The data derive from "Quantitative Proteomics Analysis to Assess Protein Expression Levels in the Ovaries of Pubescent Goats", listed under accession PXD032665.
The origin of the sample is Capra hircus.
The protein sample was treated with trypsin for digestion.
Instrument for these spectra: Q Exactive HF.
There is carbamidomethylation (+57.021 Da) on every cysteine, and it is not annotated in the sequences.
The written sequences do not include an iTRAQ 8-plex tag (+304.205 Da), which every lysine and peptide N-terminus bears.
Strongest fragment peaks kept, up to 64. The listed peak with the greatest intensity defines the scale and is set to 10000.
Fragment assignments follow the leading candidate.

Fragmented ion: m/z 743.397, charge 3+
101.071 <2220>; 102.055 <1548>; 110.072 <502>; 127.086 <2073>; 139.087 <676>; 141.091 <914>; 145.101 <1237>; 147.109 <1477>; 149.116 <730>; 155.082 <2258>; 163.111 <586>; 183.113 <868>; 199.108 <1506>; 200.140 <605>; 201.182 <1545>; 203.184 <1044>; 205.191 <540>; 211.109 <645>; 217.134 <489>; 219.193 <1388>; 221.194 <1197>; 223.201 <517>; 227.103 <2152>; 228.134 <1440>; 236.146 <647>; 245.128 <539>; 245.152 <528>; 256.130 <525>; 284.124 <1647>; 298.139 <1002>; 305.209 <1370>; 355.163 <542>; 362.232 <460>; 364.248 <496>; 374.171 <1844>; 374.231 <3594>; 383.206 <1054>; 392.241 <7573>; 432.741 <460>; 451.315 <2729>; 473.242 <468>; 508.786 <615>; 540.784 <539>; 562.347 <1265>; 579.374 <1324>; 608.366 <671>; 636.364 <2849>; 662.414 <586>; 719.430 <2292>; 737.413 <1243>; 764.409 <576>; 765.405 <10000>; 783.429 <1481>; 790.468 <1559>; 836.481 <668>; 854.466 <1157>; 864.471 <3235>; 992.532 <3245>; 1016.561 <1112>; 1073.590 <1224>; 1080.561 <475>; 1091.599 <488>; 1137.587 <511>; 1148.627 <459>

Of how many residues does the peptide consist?
It has 15 residues.

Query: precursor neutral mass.
In daltons, 2227.169, from (m/z − 1.00728) × 3.

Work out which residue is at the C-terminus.
K (lysine).

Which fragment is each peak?
451.315 → y1
579.374 → y2
783.429 → y4
854.466 → y5
1080.561 → y7
540.784 → y7++
1137.587 → y8
392.241 → b1
636.364 → b3
765.405 → b4
864.471 → b5
992.532 → b6
1091.599 → b7
1148.627 → b8
562.347 → y2-NH3
662.414 → y3-CH4SO
719.430 → y4-CH4SO
790.468 → y5-CH4SO
1016.561 → y7-CH4SO
508.786 → y7-CH4SO++
1073.590 → b7-H2O
364.248 → a1
608.366 → a3
737.413 → a4
836.481 → a5
127.086 → int(GP-CO)
155.082 → int(GP)
199.108 → int(PE-CO)
200.140 → int(VQ-CO)
217.134 → int(PF-CO)
227.103 → int(PE)
228.134 → int(VQ)
245.128 → int(PF)
284.124 → int(GPE)
298.139 → int(PEA)
374.171 → int(PFE)
101.071 → Q immonium
102.055 → E immonium
305.209 → tag ion

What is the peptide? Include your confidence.
* SPFEVQVGPEAGM[Oxidation]QK (confidence 99%)

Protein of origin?
Filamin B (FLNB, A0A452ETD8), residues 537 to 551 (not unique: other genes encoding it, 7).